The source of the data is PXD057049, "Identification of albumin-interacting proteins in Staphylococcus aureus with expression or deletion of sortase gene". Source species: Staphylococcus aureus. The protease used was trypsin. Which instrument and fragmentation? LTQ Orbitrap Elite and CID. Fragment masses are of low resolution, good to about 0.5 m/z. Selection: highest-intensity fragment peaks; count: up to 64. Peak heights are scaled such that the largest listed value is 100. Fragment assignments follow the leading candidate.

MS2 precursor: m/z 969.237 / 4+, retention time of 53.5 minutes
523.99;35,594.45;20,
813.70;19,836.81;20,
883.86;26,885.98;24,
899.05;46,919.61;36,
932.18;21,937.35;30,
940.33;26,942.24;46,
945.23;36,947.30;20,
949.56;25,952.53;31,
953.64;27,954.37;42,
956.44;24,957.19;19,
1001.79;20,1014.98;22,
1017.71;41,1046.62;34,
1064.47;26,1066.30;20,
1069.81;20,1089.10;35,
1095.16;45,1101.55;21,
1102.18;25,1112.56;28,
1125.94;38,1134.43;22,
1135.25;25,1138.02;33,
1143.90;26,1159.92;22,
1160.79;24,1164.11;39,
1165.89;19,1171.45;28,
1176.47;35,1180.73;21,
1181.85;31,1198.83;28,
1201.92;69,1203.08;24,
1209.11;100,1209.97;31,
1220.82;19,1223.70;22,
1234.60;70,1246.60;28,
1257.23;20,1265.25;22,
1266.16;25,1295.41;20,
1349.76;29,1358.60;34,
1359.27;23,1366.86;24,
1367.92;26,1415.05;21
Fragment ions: 813.70 y7; 1017.71 y9 +GF; 1180.73 y10 +Y; 1366.86 y12 +GE; 1265.25 y21(2+); 1358.60 y22(2+) +K(cm); 1415.05 y23(2+) +I; 594.45 b5; 1046.62 b9; 523.99 b9(2+); 932.18 b15(2+); 1069.81 b17(2+) +QF; 1134.43 b18(2+) +E; 899.05 b22(3+); 1102.18 b27(3+); 1367.92 y12 M+1
Ranking: {"HLVDEPQNLIK(cm)QNC(cam)DQFEKLGEYGFQNALIVR": "medium, 70%"}
Measured neutral mass: 3872.919 Da